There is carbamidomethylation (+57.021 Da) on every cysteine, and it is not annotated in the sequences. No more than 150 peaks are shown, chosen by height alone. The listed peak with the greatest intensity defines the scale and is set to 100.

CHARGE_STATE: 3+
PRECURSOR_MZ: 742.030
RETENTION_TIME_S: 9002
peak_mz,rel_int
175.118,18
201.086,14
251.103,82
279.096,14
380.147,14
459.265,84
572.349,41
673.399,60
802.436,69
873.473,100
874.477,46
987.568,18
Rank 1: DYTNSIADAESAIAETIGNLR
Match confidence: 90%
Formula: C93H150N26O37
Share of listed intensity explained: 97%
Bonds covered: 8 of 20
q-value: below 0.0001
Identified fragments: y1 = 175.118 | int. AE = 201.086 | a2 = 251.103 | b2 = 279.096 | b3 = 380.147 | y4 = 459.265 | y5 = 572.349 | y6 = 673.399 | y7 = 802.436 | y8 = 873.473 | y8 iso1 = 874.477

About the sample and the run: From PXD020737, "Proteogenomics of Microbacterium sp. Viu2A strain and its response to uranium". The sample was obtained from Microbacterium sp. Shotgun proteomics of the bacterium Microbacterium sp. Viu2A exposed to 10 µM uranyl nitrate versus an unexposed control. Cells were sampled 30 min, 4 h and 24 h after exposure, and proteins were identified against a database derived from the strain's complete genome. Conditions of this sample: strain: Viu2A. The protease here was trypsin. Source instrument: Q Exactive HF.